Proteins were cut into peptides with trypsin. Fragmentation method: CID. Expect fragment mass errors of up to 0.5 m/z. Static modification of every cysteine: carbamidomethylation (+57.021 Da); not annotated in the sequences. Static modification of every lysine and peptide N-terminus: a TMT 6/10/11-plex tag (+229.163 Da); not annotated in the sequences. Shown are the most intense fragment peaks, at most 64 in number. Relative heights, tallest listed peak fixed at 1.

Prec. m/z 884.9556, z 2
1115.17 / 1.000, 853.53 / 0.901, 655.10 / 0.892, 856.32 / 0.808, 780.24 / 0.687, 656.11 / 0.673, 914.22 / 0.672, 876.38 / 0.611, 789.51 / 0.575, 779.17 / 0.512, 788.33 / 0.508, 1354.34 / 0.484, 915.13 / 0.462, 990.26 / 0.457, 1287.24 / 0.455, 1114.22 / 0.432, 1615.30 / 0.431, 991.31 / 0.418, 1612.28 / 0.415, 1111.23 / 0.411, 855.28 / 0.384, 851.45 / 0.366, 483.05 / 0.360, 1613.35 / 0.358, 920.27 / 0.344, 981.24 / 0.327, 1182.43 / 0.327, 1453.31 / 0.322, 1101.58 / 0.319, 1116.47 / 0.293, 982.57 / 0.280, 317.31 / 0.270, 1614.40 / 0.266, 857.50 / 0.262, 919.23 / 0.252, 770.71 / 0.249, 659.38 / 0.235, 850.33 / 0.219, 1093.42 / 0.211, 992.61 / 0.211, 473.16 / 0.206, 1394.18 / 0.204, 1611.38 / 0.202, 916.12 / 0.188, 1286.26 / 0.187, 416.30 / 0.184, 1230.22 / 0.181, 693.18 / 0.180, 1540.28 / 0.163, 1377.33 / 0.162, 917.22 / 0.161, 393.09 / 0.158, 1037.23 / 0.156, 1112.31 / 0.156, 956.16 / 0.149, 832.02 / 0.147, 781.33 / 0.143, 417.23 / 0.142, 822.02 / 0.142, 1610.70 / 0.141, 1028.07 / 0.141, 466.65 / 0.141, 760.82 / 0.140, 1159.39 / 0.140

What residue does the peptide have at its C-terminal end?
Arginine, written R.

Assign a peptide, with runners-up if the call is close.
#1 SVGWEMAPAGAPGPGR | 99%

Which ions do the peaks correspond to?
483.05 [y5]; 779.17 [y9]; 850.33 [y10]; 981.24 [y11]; 416.30 [b2]; 473.16 [b3]; 659.38 [b4]; 788.33 [b5]; 919.23 [b6]; 990.26 [b7]; 1286.26 [b11]; 1093.42 [y12-NH3]

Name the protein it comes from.
Immunoglobulin superfamily member 8 (IGSF8, Q969P0, Homo sapiens), residues 342 to 357; the same sequence is also encoded elsewhere (other genes: 1).

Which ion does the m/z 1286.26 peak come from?
Ion: b11. m/z: 1286.26. Corresponds to the first 11 residues (SVGWEMAPAGA), charge 1+.

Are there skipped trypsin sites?
No missed cleavages.

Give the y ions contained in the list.
y5, y9, y10 and y11.